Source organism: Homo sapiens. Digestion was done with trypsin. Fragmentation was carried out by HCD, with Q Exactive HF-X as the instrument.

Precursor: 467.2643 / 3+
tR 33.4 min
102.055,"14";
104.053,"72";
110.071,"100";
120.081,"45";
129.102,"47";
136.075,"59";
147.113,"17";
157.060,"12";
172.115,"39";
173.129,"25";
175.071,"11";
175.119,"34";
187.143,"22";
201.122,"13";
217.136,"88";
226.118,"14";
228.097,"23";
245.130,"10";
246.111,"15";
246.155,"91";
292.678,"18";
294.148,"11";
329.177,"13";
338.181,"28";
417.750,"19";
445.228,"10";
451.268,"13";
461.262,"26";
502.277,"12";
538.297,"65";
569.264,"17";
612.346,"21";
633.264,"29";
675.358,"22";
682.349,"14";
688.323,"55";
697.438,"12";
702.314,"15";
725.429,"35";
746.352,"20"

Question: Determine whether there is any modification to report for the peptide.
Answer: No modifications to list.

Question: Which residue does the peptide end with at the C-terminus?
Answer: Arginine, written R.

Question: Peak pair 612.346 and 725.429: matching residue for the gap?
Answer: Spacing 113.083 -> leucine or isoleucine (L/I), residue mass 113.084.

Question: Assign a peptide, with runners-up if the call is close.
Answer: INREVLHSYLR [secure]

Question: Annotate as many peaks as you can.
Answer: 110.071 (immonium H), 538.297 (y(4)), 136.075 (immonium Y), 725.429 (b(6)), 175.119 (y(1)), 338.181 (y(5) 2+), 461.262 (parent-H2O 3+), 675.358 (y(5)), 612.346 (b(5)), 102.055 (immonium E), 329.177 (y(5)-H2O 2+), 451.268 (y(3)), 697.438 (a(6))

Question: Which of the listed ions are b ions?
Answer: b5 and b6.